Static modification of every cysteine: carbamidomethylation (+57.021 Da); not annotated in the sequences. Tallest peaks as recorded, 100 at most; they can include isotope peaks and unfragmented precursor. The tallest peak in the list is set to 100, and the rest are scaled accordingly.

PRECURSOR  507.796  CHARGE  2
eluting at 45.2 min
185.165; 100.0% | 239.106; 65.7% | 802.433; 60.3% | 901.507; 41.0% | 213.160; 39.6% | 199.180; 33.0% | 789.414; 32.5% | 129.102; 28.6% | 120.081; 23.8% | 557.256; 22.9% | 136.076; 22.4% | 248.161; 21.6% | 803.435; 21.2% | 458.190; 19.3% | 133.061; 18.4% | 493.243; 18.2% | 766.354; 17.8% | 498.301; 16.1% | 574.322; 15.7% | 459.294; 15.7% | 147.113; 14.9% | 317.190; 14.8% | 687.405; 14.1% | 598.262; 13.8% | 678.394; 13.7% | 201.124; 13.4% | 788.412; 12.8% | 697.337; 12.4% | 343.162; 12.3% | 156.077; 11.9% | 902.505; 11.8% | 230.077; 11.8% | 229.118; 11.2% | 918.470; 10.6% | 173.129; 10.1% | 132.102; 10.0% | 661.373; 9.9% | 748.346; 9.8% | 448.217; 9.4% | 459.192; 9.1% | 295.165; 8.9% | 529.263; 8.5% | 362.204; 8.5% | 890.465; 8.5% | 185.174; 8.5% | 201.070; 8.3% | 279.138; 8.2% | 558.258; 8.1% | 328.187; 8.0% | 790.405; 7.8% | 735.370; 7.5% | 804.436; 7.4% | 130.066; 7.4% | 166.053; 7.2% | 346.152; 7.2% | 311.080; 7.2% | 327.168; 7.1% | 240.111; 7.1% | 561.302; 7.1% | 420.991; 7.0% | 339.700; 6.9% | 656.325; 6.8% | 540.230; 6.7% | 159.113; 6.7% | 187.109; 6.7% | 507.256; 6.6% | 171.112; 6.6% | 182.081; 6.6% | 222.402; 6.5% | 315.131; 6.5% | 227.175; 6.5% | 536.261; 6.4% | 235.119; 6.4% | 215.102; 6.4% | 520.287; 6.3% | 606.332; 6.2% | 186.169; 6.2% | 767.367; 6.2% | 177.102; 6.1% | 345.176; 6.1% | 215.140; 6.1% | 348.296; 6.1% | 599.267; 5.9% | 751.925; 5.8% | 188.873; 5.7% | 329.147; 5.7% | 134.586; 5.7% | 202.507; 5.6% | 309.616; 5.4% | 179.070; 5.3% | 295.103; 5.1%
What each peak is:
  147.113 y_1 +K
  459.294 y_4 +NVV
  574.322 y_5 +D
  687.405 y_6 +L
  802.433 y_7 +D
  901.507 y_8 +V
  213.160 b_2 +IV
  328.187 b_3 +D
  129.102 y_1-H2O
  185.165 a_2
  329.147 int DNV
  343.162 int LDN
  458.190 int DLDN
  186.169 a_2 13C
  459.192 int DLDN 13C
  803.435 y_7 13C
  804.436 y_7 13C2
  902.505 y_8 13C
Candidate sequences:
* IVDLDNVVK (confidence 99%)
Modifications: none
Molecular formula: C45H79N11O15
Cleavages seen: 6 of 8
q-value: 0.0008
Protein: MICOS complex subunit MIC60 (IMMT, Q16891)
Species: Homo sapiens
Neutral mass: 1013.577 Da
Peptide ends: one end was not made by the enzyme
Stretches of unproven order: N6-V8

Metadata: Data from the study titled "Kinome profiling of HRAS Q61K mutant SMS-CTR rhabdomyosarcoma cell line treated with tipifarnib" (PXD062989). The analysed material came from Homo sapiens. Recorded for this sample: strain: SMS-CTR; material: rhabdomyosarcoma cell line; genotype: HRAS Q61K mutant; extract: multiplexed kinase inhibitor bead enrichment. The digesting enzyme was trypsin. Measured on Q Exactive HF (HCD).